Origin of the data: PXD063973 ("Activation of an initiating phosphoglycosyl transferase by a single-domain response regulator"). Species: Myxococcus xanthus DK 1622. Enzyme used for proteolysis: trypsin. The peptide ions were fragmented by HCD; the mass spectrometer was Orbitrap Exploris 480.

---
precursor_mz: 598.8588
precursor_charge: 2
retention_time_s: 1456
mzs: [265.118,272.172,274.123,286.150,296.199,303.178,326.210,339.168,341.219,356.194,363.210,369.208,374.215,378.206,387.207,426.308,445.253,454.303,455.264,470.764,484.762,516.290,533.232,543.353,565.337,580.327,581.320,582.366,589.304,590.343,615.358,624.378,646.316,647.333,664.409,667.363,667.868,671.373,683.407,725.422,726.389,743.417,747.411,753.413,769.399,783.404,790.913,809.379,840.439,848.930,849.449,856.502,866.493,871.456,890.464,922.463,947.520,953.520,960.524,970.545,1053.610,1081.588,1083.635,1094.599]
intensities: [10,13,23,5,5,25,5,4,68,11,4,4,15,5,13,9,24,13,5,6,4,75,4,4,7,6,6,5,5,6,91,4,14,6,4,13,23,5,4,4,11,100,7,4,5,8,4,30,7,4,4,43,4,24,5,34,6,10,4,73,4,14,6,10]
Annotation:
286.150: y2-NH3+
303.178: y2+
341.219: b3+
356.194: NLQ internal
374.215: y3+
426.308: a4+
445.253: y4+
454.303: b4+
455.264: NLQV internal
516.290: y5+
565.337: b5-NH3+
582.366: b5+
590.343: p-NH3++
615.358: y6+
664.409: b6-NH3+
726.389: y7-NH3+
743.417: y7+
856.502: y8+
953.520: y9-NH3+
970.545: y9+
1083.635: y10+
Peptide: LLNLQVAAAQR
Reliability: 99%
Runners-up: none in contention
Precursor mass error: -0.5 ppm
Backbone bonds with an ion: 9 of 10
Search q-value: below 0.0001
Order taken from the database: Q10-R11